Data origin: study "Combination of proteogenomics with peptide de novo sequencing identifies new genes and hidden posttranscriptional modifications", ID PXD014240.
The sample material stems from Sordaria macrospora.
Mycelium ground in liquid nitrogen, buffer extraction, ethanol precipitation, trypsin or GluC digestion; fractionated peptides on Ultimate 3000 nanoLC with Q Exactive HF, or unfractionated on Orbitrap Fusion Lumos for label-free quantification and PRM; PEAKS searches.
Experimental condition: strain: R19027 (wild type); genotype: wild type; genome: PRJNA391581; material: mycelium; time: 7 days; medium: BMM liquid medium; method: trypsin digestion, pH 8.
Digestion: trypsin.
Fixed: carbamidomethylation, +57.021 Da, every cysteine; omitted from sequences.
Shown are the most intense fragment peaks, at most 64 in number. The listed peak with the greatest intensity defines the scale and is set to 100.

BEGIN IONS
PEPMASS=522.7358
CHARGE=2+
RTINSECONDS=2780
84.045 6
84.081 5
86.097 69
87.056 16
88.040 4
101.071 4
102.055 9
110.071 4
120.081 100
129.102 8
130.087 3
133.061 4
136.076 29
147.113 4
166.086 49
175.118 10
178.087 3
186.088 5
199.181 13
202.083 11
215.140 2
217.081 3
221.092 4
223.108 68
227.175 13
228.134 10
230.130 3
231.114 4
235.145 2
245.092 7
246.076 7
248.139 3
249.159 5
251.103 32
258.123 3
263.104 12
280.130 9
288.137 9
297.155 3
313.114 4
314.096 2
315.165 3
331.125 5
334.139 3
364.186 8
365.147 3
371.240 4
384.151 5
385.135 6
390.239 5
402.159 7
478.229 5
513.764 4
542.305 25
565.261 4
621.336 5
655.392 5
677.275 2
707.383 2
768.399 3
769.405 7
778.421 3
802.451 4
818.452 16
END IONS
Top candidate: SYINSEANF, 0.99
Molecular formula: C46H65N11O17
Theoretical neutral mass: 1043.4560 Da
Precursor mass error: +1.0 ppm
Intensity explained: 68%
Cleavages seen: 6 of 8
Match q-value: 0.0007
Measured neutral mass: 1043.457 Da
Stretches of unproven order: S1-Y2, E6-A7
Labelled peaks:
120.081 Imm-F
86.097 Imm-L/I
223.108 a2
166.086 y1
251.103 b2
136.076 Imm-Y
87.056 Imm-N
263.104 y2-NH3
202.083 int(NS)
228.134 int(IN)
102.055 Imm-E
280.130 y2
364.186 b3
402.159 int(NSEA)
84.045 Imm-E-H2O
331.125 int(NSE)
186.088 int(AN)
478.229 b4
313.114 int(NSE-H2O)
565.261 b5
297.155 int(INS-H2O)
334.139 y3-NH3
217.081 int(SE)
315.165 int(INS)
677.275 b6-NH3